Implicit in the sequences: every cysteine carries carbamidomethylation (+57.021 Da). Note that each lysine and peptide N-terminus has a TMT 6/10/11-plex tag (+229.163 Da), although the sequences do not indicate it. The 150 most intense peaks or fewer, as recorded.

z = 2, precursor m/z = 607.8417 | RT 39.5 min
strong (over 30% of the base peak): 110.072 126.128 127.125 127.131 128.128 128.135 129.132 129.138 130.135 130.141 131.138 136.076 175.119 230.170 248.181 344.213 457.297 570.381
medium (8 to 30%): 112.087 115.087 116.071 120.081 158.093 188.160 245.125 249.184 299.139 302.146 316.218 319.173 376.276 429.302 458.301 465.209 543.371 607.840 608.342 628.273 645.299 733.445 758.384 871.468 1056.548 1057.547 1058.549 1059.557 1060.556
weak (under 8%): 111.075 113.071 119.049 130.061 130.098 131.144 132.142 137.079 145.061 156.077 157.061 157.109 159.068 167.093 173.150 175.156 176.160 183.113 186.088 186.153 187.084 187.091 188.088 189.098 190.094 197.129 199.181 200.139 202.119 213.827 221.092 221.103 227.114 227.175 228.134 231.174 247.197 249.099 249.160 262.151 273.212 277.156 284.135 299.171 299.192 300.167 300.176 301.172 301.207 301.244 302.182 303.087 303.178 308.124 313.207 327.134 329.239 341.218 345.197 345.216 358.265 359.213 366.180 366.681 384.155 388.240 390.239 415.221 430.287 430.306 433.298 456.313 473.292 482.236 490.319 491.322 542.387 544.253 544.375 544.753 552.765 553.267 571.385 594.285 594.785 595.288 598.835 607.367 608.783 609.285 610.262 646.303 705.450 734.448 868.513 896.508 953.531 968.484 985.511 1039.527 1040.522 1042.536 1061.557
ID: NLIYYGSR, 0.99
Elemental formula: C53[13C]4H88N13[15N]O15; Calculated mass: 1213.6658 Da; Error: +2.5 ppm; Source protein: leucine--tRNA ligase (PF3D7_0622800, C6KT64); Species: Plasmodium falciparum; Precursor neutral mass: 1213.669 Da; Residues the ladder does not order: none
Fragment assignments: reporter = 130.141, reporter = 129.132, reporter = 131.138, intact tag = 230.170, reporter = 128.135, reporter = 130.135, reporter = 127.131, immonium Y = 136.076, reporter = 126.128, reporter = 127.125, reporter = 129.138, reporter = 128.128, b2 = 457.297, b3 = 570.381, b1 = 344.213, y1 = 175.119, y1-NH3 = 158.093, precursor²⁺ = 607.840, b4 = 733.445, a2 = 429.302, y3-NH3 = 302.146, a1 = 316.218, y4-NH3 = 465.209, y5 = 645.299, internal-YY-CO = 299.139, precursor²⁺ isotope = 608.342, y6 = 758.384, y2-NH3 = 245.125, immonium R-NH3 = 112.087, y7 = 871.468, y3 = 319.173, y5-NH3 = 628.273, b2 isotope = 458.301, a3 = 542.387, b3 isotope = 571.385, y4 = 482.236, internal-YY = 327.134, intact tag isotope = 231.174, a4 = 705.450, internal-LI = 227.175, internal-IY = 277.156, y2 = 262.151, b4 isotope = 734.448, internal-LI-CO = 199.181, b1 isotope = 345.216, internal-YG = 221.092, immonium Y isotope = 137.079, internal-YYG = 384.155, internal-GS = 145.061, reporter isotope = 132.142, reporter = 131.144, y5 isotope = 646.303, b5 = 896.508, internal-IY-CO = 249.160, a5 = 868.513, b6 = 953.531, internal-YGS = 308.124, internal-LIY = 390.239, precursor-H2O²⁺ = 598.835, a2 isotope = 430.306, y1-H2O = 157.109

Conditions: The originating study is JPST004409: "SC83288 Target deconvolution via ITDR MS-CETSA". Sample from Plasmodium falciparum. Experimental condition: run type: fraction series; material: live cells; treatment: SC83288 dose series and vehicle (DMSO); thermal challenge temperature: 37 °C; TMT channels: 10-point SC83288 concentration range and DMSO; fraction: 8. Protease used: trypsin. Peptides were fragmented with HCD and the spectra were recorded on Q Exactive.